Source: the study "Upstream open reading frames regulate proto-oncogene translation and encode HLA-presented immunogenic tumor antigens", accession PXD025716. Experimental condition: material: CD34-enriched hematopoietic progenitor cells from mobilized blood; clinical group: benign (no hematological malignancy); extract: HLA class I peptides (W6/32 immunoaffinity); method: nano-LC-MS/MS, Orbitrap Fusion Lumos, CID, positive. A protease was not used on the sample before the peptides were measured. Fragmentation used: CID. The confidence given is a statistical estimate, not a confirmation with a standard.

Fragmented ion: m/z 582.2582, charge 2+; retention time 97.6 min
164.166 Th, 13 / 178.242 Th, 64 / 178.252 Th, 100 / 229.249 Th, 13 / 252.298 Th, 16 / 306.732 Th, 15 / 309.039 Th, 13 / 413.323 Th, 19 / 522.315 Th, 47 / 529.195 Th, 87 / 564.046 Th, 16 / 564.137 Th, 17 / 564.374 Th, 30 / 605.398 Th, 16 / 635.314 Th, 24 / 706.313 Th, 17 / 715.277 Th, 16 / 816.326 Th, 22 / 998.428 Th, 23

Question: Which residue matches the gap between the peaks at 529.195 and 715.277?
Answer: The peaks are 186.082 apart, matching tryptophan (W) with residue mass 186.079.

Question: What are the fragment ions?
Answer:
529.195  y4
715.277  y5 +W
816.326  y6 +T
635.314  b5
998.428  b8 +M(ox)ES

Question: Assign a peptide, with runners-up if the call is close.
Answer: SLFTWM(ox)ESF, confident

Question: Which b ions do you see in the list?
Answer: b5 and b8.

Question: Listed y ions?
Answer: y4, y5 and y6.